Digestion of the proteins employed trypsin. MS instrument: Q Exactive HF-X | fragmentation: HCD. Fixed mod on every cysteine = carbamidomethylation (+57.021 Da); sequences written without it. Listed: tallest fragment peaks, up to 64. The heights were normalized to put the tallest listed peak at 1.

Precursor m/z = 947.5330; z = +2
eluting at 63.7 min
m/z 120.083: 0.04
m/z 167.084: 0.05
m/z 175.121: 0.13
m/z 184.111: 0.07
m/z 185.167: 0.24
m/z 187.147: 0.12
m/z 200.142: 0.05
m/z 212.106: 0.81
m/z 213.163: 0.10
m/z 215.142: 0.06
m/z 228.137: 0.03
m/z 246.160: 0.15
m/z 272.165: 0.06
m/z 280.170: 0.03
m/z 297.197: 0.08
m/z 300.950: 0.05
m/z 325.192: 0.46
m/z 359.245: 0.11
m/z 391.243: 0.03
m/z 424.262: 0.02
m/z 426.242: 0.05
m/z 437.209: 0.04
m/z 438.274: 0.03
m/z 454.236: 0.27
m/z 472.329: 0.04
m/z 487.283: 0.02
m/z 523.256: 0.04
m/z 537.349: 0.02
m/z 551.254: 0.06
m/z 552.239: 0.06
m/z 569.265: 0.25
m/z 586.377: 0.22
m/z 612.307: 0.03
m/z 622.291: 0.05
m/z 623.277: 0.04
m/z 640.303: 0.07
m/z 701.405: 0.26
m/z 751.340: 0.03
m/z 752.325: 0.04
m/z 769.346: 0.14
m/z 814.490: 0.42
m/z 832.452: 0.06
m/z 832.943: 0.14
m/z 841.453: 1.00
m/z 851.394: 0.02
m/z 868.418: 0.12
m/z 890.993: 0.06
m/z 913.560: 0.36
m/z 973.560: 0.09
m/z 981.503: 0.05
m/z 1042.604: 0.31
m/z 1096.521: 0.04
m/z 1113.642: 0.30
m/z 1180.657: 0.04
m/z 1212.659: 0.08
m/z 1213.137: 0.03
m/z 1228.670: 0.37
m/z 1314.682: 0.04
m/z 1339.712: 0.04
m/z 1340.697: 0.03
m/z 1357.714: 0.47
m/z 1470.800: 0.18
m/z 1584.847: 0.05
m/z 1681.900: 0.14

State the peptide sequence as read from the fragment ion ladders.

For the precursor at m/z 947.5330 in charge state 2+, the neutral mass is 1893.051 Da.

y series, C-terminal residue first, counted from water plus a proton (19.018):
y1 175.121: +156.103 = R
y2 246.160: +71.039 = A
y3 359.245: +113.085 = L/I
y4 472.329: +113.084 = L/I
y5 586.377: +114.048 = N
y6 701.405: +115.028 = D
y7 814.490: +113.085 = L/I
y8 913.560: +99.070 = V
y9 1042.604: +129.044 = E
y10 1113.642: +71.038 = A
y11 1228.670: +115.028 = D
y12 1357.714: +129.044 = E
y13 1470.800: +113.086 = L/I
y14 1584.847: +114.047 = N
y15 1681.900: +97.053 = P
Gap between the last y ion and the whole peptide (MH+): 212.16 = maybe L/I + V; order not shown

Reading the b ions from the N-terminus, with a proton (1.007) as the start:
b2 213.163: +212.156 = maybe L/I + V; order not shown
b4 424.262: +211.099 = maybe N + P; order not shown
b5 537.349: +113.087 = L/I
b ion 981.503: +444.154 = an open gap

From these steps alone: (212.156 Da)PNLEDAEVLDNLLAR. Read L as L or I.

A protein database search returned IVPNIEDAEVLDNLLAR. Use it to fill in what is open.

212.156: IV, 212.152 by calculation
Calculated mass 1893.021 Da; observed 1893.051 Da.

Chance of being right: 99%
Fragment ions: {"y1": 175.121, "int(PN-CO)": 184.111, "a2": 185.167, "int(NI-CO)": 200.142, "int(PN)": 212.106, "b2": 213.163, "int(NI)": 228.137, "y2": 246.160, "int(PNI)": 325.192, "y3": 359.245, "b4": 424.262, "int(PNIE)": 454.236, "y4": 472.329, "b5": 537.349, "int(PNIED)": 569.265, "y5": 586.377, "int(PNIEDA)": 640.303, "y6": 701.405, "y7": 814.490, "y15-H2O++": 832.452, "y15-NH3++": 832.943, "y15++": 841.453, "y16++": 890.993, "y8": 913.560, "b9": 981.503, "y9": 1042.604, "y10": 1113.642, "y11": 1228.670, "y12-H2O": 1339.712, "y12-NH3": 1340.697, "y12": 1357.714, "y13": 1470.800, "y14": 1584.847, "y15": 1681.900}